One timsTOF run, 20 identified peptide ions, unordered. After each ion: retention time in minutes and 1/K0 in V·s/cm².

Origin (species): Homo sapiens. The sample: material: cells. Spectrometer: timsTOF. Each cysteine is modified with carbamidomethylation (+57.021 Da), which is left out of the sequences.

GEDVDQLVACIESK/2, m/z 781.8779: 61.7 min, 1/K0 1.029
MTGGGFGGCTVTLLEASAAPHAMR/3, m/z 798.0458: 61.0 min, 1/K0 1.039
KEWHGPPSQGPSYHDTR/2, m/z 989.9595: 9.0 min, 1/K0 1.127
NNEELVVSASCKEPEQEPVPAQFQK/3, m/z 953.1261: 40.5 min, 1/K0 1.019
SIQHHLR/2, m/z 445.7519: 6.6 min, 1/K0 0.814
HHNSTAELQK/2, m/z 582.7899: 3.3 min, 1/K0 0.880
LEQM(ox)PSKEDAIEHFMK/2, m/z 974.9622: 32.2 min, 1/K0 1.159
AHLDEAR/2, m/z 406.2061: 6.9 min, 1/K0 0.795
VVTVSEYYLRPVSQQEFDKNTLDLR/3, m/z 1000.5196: 59.3 min, 1/K0 1.116
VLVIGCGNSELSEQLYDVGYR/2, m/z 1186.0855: 69.8 min, 1/K0 1.279
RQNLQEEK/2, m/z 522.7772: 5.8 min, 1/K0 0.862
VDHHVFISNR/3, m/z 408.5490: 10.8 min, 1/K0 0.798
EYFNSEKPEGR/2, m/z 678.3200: 11.7 min, 1/K0 0.959
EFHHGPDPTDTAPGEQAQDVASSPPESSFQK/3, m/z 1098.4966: 30.8 min, 1/K0 1.109
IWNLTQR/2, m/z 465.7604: 35.5 min, 1/K0 0.826
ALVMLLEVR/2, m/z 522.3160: 68.1 min, 1/K0 0.876
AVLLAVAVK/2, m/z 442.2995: 47.1 min, 1/K0 0.826
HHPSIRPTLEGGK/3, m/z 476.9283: 8.0 min, 1/K0 0.833
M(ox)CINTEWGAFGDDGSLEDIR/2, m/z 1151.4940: 66.2 min, 1/K0 1.259
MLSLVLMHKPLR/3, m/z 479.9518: 44.9 min, 1/K0 0.830